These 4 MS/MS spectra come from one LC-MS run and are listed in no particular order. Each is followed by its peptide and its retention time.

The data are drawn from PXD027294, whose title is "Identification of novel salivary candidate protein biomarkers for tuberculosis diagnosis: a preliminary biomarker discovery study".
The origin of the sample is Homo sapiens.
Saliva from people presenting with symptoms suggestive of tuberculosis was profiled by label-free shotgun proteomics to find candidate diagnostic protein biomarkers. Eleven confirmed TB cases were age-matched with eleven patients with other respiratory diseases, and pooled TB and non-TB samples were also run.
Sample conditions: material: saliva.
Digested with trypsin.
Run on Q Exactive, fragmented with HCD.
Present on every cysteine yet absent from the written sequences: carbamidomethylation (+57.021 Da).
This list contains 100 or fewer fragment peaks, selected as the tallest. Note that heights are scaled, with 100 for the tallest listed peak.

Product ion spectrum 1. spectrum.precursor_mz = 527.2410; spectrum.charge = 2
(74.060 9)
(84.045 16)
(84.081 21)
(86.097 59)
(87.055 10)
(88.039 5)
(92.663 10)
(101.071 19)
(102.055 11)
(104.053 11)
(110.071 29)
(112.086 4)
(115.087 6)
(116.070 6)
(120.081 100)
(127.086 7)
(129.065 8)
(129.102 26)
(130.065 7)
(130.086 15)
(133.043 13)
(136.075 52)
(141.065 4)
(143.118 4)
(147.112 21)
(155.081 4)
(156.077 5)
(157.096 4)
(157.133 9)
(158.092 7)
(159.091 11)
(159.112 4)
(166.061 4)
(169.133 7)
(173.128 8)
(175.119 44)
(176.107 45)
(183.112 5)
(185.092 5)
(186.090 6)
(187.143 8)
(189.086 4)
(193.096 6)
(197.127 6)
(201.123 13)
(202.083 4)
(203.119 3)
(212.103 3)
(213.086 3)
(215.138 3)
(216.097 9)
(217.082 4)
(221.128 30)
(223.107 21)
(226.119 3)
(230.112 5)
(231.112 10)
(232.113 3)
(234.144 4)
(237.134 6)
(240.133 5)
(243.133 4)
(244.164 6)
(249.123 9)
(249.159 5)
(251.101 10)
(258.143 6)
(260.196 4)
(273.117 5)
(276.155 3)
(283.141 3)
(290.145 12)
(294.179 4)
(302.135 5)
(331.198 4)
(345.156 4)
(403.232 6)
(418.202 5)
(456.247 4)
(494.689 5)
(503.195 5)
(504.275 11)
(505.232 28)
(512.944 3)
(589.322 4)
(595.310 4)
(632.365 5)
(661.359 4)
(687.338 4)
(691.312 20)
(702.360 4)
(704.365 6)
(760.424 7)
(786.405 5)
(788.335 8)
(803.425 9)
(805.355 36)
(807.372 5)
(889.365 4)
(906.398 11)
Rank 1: FTNWSQDR
Chance of being right: 0.99
Lower-ranked matches: none
Fragment ions: imm. T at 74.060; imm. Q-17 at 84.045; imm. N at 87.055; imm. D at 88.039; imm. Q at 101.071; imm. R-17 at 112.086; imm. F at 120.081; y1-17 at 158.092; imm. W at 159.091; y1 at 175.119; a2 at 221.128; b2-18 at 231.112; b2 at 249.123; y2-17 at 273.117; y2 at 290.145; b3-18 at 345.156; y3 at 418.202; y4 at 505.232; y5 at 691.312; y6-17 at 788.335; y6 at 805.355; y7-17 at 889.365; y7 at 906.398
Retention time: 25.1 min

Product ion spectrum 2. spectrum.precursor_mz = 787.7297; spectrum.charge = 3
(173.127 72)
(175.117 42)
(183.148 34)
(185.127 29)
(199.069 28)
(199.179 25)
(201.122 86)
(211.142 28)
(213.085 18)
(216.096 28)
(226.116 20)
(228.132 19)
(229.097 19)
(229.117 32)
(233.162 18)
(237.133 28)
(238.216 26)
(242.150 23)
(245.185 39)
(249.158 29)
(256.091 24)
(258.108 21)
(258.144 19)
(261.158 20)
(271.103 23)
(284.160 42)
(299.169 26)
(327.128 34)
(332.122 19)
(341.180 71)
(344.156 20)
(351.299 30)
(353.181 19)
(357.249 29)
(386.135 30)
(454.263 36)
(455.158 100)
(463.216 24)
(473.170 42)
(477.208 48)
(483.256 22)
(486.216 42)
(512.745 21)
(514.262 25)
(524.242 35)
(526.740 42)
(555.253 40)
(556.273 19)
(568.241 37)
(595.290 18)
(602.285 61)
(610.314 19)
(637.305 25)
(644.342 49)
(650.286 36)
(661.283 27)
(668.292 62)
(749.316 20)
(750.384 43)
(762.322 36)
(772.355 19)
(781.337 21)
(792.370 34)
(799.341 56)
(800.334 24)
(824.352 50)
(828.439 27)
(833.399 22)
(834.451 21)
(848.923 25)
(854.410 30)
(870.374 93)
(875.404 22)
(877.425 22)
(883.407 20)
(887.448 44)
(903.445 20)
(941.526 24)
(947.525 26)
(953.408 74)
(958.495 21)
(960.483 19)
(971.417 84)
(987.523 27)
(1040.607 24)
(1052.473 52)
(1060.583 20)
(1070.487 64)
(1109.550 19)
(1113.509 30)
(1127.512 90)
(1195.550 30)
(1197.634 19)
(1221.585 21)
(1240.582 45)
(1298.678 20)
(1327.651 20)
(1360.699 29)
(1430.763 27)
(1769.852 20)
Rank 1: HVGTEGSMATVGLSQQLFDSALL
Chance of being right: 0.99
Lower-ranked matches: none
Fragment ions: b2 at 237.133; y2 at 245.185; int(VGT) at 258.144; int(SQQ) at 344.156; int(LFDS) at 463.216; b10-18^2 at 477.208; b10^2 at 486.216; b5 at 524.242; b11-18^2 at 526.740; b12-18^2 at 555.253; b7-18 at 650.286; b7 at 668.292; b8-18 at 781.337; b16^2 at 792.370; b8 at 799.341; b17^2 at 848.923; b9 at 870.374; b10-18 at 953.408; b10 at 971.417; b11-18 at 1052.473; b11 at 1070.487; b12 at 1127.512; b13 at 1240.582; b14 at 1327.651
Retention time: 81.7 min

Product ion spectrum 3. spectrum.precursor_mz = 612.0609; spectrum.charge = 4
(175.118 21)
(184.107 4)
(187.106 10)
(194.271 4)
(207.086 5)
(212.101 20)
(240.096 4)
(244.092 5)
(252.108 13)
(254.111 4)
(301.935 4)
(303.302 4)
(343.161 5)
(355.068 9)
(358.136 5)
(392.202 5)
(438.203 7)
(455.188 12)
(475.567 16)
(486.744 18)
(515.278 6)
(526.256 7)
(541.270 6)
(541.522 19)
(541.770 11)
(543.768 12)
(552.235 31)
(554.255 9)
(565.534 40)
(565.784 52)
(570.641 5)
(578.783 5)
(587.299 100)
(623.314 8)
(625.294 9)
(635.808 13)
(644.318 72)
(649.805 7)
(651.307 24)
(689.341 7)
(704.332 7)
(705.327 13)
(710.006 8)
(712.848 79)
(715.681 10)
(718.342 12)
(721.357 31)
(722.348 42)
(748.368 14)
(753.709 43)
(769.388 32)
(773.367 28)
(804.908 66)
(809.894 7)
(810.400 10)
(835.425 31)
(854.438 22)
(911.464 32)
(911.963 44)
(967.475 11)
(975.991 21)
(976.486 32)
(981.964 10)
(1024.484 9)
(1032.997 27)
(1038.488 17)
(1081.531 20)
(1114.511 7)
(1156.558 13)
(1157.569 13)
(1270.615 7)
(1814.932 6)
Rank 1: VSPPNENVAIHNPFRPWWER
Chance of being right: 0.99
Lower-ranked matches: none
Fragment ions: y1 at 175.118; int(PN-28) at 184.107; b2 at 187.106; int(PN) at 212.101; int(NE) at 244.092; int(HN) at 252.108; int(ENV) at 343.161; int(NEN) at 358.136; int(PNEN) at 455.188; y10^3 at 475.567; y17^4 at 541.270; int(PPNEN) at 552.235; int(PNENV) at 554.255; y18^4 at 565.534; y18^4 iso1 at 565.784; y8-17^2 at 578.783; y8^2 at 587.299; int(PNENVA) at 625.294; y9-17^2 at 635.808; y9^2 at 644.318; int(PPNENV) at 651.307; y10-17^2 at 704.332; y10^2 at 712.848; y17^3 at 721.357; y18^3 at 753.709; y11^2 at 769.388; y5 at 773.367; y12^2 at 804.908; y13^2 at 854.438; y14^2 at 911.464; y14^2 iso1 at 911.963; y15-17^2 at 967.475; y15^2 at 975.991; y15^2 iso1 at 976.486; y16-17^2 at 1024.484; y16^2 at 1032.997; y17^2 at 1081.531; y8-17 at 1156.558; y8-17 iso1 at 1157.569; y9-17 at 1270.615
Retention time: 112.7 min

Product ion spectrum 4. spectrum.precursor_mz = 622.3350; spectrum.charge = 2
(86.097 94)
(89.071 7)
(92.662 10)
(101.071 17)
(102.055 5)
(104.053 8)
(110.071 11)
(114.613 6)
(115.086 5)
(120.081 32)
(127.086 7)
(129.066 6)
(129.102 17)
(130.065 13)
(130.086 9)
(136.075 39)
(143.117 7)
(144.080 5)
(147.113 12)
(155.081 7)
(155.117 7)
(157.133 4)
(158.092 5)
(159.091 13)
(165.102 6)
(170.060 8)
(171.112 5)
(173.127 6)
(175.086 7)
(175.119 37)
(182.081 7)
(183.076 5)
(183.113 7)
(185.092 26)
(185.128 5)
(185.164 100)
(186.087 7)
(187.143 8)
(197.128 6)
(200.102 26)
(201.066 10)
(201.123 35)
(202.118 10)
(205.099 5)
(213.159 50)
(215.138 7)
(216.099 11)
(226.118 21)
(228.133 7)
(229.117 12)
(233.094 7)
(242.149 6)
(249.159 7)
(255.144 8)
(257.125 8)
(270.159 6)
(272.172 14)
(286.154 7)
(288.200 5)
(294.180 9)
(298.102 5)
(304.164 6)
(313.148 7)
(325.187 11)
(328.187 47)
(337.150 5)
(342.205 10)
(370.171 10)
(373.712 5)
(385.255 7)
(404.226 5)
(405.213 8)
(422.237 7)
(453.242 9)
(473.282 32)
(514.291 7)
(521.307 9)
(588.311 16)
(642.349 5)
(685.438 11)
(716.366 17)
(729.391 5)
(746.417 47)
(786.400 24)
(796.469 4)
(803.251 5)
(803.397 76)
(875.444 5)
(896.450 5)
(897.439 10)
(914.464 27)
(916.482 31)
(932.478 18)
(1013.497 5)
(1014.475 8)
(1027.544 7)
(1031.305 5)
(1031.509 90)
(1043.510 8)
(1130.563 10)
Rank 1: LVDISQDNALR
Chance of being right: 0.99
Lower-ranked matches: none
Fragment ions: imm. L/I at 86.097; imm. Q at 101.071; int(AL-28) at 157.133; y1-17 at 158.092; int(IS-28) at 173.127; y1 at 175.119; int(IS-18) at 183.113; int(AL) at 185.128; a2 at 185.164; int(NA) at 186.087; int(IS) at 201.123; b2 at 213.159; int(SQ) at 216.099; int(DI) at 229.117; y2 at 288.200; b3 at 328.187; y4 at 473.282; y5 at 588.311; y6 at 716.366; y7 at 803.397; y8 at 916.482; y9-18 at 1013.497; y9-17 at 1014.475; y9 at 1031.509
Retention time: 40.5 min